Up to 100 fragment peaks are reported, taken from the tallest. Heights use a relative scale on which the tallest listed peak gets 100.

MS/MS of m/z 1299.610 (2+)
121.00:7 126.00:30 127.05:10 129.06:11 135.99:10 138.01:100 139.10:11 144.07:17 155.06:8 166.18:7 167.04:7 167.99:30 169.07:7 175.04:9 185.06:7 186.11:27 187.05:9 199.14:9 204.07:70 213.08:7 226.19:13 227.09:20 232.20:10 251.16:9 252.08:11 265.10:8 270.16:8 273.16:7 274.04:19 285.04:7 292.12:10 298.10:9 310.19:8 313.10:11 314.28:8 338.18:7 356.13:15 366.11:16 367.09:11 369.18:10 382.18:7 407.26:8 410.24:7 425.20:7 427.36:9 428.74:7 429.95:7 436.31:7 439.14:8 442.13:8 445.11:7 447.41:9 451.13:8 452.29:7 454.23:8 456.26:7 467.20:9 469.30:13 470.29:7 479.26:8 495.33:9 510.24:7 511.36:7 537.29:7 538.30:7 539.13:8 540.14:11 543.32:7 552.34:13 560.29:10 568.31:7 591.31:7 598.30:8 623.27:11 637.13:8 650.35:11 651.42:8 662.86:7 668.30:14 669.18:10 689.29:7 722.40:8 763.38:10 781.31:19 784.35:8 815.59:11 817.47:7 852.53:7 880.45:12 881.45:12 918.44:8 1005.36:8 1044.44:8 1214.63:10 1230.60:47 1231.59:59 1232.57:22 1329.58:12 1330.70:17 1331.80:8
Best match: S(ph)AATPEELVYQVPQSTQELSGAGR
Probability: 0.60
Other candidates: SAAT(ph)PEELVYQVPQSTQELSGAGR, 0.25; SAATPEELVY(ph)QVPQSTQELSGAGR, 0.15
Localization is not certain.
Protein match: Discoidin, CUB and LCCL domain-containing protein 2 (Dcbld2, Q91ZV3)
Residues: 735-758
Taxon: Mus musculus
Measured neutral mass: 2597.205 Da
Ion assignments, taking the likeliest candidate: 175.04 is y1 | 232.20 is y2 | 447.41 is y5 | 560.29 is y6 | 689.29 is y7 | 817.47 is y8 | 918.44 is y9 | 1005.36 is y10 | 1230.60 is y12 | 1329.58 is y13 | 310.19 is b3 | 637.13 is b6 | 543.32 is y6-NH3 | 292.12 is b3-H2O | 313.10 is b4-H3PO4 | 410.24 is b5-H3PO4 | 539.13 is b6-H3PO4 | 668.30 is b7-H3PO4 | 781.31 is b8-H3PO4 | 880.45 is b9-H3PO4 | 135.99 is Y immonium

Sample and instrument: Sample source (organism): Mus musculus. MS/MS acquired on Orbitrap Fusion Lumos. Fragment masses are of low resolution, good to about 0.5 m/z.